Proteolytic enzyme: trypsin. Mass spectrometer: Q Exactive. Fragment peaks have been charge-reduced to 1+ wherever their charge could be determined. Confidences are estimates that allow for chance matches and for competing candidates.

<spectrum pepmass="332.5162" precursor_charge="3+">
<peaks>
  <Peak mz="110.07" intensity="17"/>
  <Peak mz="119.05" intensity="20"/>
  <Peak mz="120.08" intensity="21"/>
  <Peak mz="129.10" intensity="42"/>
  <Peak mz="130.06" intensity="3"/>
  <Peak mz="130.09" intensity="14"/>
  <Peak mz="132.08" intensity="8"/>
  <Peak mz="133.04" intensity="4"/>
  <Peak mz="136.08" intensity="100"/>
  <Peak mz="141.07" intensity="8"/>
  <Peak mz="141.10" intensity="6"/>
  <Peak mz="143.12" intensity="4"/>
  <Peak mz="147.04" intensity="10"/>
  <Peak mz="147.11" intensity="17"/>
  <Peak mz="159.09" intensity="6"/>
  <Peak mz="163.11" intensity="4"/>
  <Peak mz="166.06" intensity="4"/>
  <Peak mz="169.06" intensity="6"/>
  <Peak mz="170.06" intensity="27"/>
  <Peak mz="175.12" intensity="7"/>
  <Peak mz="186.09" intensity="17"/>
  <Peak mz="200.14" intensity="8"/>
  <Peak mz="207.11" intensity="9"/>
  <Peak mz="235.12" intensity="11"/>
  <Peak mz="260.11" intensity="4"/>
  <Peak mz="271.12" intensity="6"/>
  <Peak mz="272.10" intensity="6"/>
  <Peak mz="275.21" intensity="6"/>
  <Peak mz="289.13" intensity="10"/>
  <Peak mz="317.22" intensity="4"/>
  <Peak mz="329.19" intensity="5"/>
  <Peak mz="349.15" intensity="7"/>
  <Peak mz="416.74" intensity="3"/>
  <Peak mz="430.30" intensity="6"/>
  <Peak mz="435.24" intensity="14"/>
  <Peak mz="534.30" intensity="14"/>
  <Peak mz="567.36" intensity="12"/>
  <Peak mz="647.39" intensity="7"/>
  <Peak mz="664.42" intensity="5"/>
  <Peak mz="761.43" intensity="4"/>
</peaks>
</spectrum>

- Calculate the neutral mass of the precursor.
  994.527 Da, which is the difference m/z − 1.00728 multiplied by 3.

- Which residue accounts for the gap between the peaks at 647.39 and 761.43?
  Peak-to-peak difference 114.04; matches asparagine (N), residue mass 114.04.

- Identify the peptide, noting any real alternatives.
  - YANLVC[Carbamidomethyl]KK, 99%

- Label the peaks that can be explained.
  129.10 is y1-H2O; 130.09 is y1-NH3; 133.04 is imm(C(cam)); 136.08 is imm(Y); 147.11 is y1; 186.09 is int AN; 207.11 is a2; 260.11 is int VC[Carbamidomethyl]; 275.21 is y2; 289.13 is int C[Carbamidomethyl]K; 349.15 is b3; 416.74 is y7++; 435.24 is y3; 534.30 is y4; 647.39 is y5; 761.43 is y6

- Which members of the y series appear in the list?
  y1, y2, y3, y4, y5, y6 and y7.

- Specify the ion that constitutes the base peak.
  The signal at m/z 136.08 corresponds to imm(Y), namely the immonium ion of tyrosine.

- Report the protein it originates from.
  Ribosomal 40S subunit protein S18A (DASC09_021080, A0AAV5QKU0, Saccharomycopsis crataegensis), residues 42 to 49.

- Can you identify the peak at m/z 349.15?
  m/z 349.15 = b3; the first 3 residues (YAN), charge 1+.